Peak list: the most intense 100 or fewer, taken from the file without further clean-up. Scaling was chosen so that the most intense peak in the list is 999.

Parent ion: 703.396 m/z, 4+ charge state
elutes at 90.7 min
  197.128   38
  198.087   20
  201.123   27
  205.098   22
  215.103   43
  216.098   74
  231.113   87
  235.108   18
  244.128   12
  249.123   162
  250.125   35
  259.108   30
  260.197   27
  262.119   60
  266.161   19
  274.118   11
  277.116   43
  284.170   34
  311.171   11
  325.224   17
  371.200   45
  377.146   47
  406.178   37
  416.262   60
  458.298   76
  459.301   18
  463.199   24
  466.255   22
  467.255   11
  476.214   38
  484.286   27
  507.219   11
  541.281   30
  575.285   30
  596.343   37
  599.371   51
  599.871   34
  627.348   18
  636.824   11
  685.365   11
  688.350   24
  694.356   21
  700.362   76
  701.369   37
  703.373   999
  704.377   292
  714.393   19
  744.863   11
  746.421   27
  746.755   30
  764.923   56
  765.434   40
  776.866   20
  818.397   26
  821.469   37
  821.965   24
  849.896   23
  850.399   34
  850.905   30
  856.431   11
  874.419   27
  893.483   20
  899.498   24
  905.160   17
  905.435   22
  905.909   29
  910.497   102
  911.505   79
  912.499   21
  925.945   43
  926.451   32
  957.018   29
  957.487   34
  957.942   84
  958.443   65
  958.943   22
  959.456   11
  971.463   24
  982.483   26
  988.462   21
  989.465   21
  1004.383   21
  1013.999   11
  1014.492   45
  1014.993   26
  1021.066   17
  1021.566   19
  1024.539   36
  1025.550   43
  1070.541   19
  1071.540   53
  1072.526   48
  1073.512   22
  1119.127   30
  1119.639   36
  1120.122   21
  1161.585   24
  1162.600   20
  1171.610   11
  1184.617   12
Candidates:
  VDFNVPVKDGVITNDNRITAALPTIK | strong, 90%
Elemental formula: C125H208N34O39
Monoisotopic mass: 2809.5338 Da
Matched intensity: 9%
Cleavages seen: 8 of 25
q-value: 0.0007
Protein's organism: Streptococcus mutans
Annotated peaks: y4 = 458.298, b10 = 1071.540, y11++ = 599.371, b2 = 215.103, b4 = 476.214, y11++ iso1 = 599.871, b5 = 575.285, y2 = 260.197, b8 = 899.498, y4 iso1 = 459.301
Probable co-eluting peptide: EFFGSSQLSQFM(ox)DQHNPLSELSHK, charge 4, m/z 703.08; its peaks: b2 = 277.116, y2 = 284.170, y4 = 484.286, y6 = 700.362, y8 = 910.497, y9 = 1024.539

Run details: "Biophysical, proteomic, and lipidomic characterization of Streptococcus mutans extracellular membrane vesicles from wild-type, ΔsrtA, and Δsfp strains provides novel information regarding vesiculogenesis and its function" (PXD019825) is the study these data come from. Source species: Streptococcus mutans serotype C. Experimental condition: material: cytoplasmic membrane; medium: Terleckyj defined medium; genotype: srtA deletion. The enzyme used for digestion was trypsin. Spectra were acquired on Q Exactive HF.